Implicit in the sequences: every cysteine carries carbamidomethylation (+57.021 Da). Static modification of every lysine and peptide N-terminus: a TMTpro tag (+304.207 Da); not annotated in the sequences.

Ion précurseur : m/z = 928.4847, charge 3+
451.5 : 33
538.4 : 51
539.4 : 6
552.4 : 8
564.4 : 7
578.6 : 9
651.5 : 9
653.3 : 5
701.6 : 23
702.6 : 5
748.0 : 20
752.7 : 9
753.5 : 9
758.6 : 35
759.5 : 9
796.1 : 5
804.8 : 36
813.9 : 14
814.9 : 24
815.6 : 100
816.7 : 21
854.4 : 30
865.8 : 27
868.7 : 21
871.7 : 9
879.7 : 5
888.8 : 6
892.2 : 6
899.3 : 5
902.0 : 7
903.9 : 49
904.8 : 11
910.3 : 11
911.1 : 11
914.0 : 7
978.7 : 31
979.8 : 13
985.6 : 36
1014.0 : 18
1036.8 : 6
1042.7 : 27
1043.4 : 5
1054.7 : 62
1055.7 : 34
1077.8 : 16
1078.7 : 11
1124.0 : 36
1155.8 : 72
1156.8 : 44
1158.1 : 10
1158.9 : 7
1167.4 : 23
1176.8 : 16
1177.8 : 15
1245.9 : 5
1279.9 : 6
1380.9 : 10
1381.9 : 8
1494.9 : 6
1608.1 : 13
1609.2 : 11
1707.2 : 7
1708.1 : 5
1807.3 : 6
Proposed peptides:
1) SGCQMSVTPQGGIVVYGGYSK (confidence 0.99)
Mass error: +1.6 ppm | Bonds covered: 12 of 20 | Source protein: Kelch domain-containing protein 4 (KLHDC4, Q8TBB5) | Residues: 232-252 | Taxon: Homo sapiens
Annotation:
- 451.5: y1
- 538.4: y2
- 539.4: y2 isotope
- 578.6: b8++
- 701.6: y3
- 748.0: b12++
- 758.6: y4
- 759.5: y4 isotope
- 804.8: b13++
- 814.9: y13++
- 815.6: y5
- 816.7: y5 isotope
- 854.4: b14++
- 865.8: y14++
- 903.9: b15++
- 978.7: y6
- 979.8: y6 isotope
- 1054.7: b7
- 1055.7: b7 isotope
- 1077.8: y7
- 1078.7: y7 isotope
- 1124.0: b19++
- 1155.8: b8
- 1156.8: b8 isotope
- 1167.4: b20++
- 1176.8: y8
- 1380.9: b10
- 1381.9: b10 isotope
- 1494.9: b12
- 1608.1: b13
- 1609.2: b13 isotope
- 1707.2: b14
- 1708.1: b14 isotope

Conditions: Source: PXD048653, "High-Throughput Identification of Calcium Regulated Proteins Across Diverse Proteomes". This one is from Homo sapiens. Sample details: strain: HEK293T; material: cell lysate, soluble fraction after heating; treatment: thermal gradient 42-62 °C (PISA). Digestion was done with trypsin. The mass spectrometer used was Orbitrap Eclipse, with CID as the fragmentation method. Low-resolution MS/MS; allow 0.5 m/z on fragment masses.